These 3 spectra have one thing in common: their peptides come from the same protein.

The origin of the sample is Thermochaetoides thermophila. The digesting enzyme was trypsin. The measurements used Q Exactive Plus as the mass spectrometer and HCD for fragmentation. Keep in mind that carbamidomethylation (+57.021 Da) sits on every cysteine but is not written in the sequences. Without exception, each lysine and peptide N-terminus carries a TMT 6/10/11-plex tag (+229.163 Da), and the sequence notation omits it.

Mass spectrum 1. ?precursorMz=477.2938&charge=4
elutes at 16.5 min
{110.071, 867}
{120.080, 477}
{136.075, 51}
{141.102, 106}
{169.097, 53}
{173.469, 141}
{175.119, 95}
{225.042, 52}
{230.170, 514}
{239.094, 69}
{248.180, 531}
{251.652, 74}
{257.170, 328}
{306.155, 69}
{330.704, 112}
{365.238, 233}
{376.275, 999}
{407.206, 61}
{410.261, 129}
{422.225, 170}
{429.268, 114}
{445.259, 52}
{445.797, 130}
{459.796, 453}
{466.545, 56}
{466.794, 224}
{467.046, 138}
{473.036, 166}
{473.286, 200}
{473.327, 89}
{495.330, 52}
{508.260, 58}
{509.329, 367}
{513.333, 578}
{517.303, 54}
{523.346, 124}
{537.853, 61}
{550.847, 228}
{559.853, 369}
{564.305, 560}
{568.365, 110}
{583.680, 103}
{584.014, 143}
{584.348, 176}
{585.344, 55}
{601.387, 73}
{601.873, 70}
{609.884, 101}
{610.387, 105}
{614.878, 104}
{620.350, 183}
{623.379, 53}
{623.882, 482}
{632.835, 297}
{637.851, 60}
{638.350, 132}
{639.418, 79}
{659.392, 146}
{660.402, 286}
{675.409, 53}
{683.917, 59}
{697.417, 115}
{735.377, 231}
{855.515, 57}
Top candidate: KMTVVTQFHK
Conf.: very strong, 99%
Interpreted peaks:
110.071 Imm-H
120.080 Imm-F
230.170 cleaved tag
257.170 y2²⁺
330.704 y3²⁺
376.275 y1
410.261 b3²⁺
445.259 y5²⁺
459.796 b4²⁺
473.036 precursor-NH3⁴⁺
473.286 precursor-NH3⁴⁺ 13C
509.329 b5²⁺
513.333 y2
550.847 b6-H2O²⁺
559.853 b6²⁺
614.878 b7-H2O²⁺
623.882 b7²⁺
660.402 y3
697.417 b8²⁺

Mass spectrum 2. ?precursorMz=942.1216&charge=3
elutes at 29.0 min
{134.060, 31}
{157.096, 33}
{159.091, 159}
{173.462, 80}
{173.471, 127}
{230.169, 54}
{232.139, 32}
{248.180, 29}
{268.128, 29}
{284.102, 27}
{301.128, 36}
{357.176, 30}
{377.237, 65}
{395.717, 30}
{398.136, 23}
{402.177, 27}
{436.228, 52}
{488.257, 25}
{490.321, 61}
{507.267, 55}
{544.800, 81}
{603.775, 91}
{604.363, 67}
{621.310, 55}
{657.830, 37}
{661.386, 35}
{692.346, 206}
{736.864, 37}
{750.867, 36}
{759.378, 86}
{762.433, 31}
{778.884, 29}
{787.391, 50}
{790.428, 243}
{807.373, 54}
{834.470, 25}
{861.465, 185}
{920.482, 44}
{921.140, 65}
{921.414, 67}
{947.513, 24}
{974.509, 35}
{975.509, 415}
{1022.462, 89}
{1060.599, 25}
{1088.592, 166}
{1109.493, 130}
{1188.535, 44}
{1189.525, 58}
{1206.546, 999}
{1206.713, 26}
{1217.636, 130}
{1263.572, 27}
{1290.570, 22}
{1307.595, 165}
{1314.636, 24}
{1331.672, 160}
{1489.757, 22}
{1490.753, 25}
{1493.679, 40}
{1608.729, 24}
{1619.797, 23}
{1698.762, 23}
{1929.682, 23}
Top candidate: FINGEANIENWTPSTNDANAGFGR
Conf.: very strong, 99%
Interpreted peaks:
159.091 Imm-W
230.169 cleaved tag
232.139 y2
301.128 internal NW
357.176 internal NIE
377.237 b1
402.177 internal NWT
436.228 y4
490.321 b2
507.267 y5
603.775 y12²⁺
604.363 b3
621.310 y6
661.386 b4
692.346 y7
762.433 a5
790.428 b5
807.373 y8
861.465 b6
921.414 y9
947.513 a7
975.509 b7
1022.462 y10
1060.599 a8
1088.592 b8
1109.493 y11
1188.535 y12-H2O
1189.525 y12-NH3
1206.546 y12
1217.636 b9
1290.570 y13-NH3
1307.595 y13
1331.672 b10
1493.679 y14

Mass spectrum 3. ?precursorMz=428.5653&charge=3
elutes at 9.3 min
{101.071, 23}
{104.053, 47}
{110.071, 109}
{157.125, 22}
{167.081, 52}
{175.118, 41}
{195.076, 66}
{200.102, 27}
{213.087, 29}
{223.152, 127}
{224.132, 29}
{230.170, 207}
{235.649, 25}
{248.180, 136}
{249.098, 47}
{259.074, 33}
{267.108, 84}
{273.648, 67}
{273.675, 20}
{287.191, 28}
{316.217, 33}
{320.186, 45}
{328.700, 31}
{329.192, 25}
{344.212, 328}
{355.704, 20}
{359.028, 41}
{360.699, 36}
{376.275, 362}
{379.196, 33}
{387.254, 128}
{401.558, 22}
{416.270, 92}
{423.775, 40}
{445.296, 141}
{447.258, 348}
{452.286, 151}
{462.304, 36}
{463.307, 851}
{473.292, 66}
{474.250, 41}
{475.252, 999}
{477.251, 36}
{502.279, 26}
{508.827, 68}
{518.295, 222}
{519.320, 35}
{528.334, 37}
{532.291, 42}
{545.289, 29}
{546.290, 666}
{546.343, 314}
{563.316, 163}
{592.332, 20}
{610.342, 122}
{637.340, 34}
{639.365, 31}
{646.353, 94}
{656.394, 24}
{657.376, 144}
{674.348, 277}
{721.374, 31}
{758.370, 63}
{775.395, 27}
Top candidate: GGMAQM(+15.99)SK
Conf.: very strong, 99%
Interpreted peaks:
101.071 Imm-Q
104.053 Imm-M
200.102 internal AQ
223.152 y2-H2O²⁺
230.170 cleaved tag
287.191 b1
316.217 a2
344.212 b2
360.699 y4-H2O²⁺
376.275 y1
445.296 y2-H2O
447.258 a3
463.307 y2
475.252 b3
518.295 a4
546.290 b4
546.343 y3-CH4SO
592.332 y3-H2O
610.342 y3
646.353 a5
674.348 b5
721.374 y4-NH3

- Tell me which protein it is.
  Glucanase (CTHT_0031000, G0S477, Chaetomium thermophilum).

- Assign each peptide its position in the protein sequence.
  FINGEANIENWTPSTNDANAGFGR (201-224), KMTVVTQFHK (304-313), GGMAQMSK (370-377).

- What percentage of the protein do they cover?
  Residues covered: 42; residues in the protein: 530; coverage: 8%.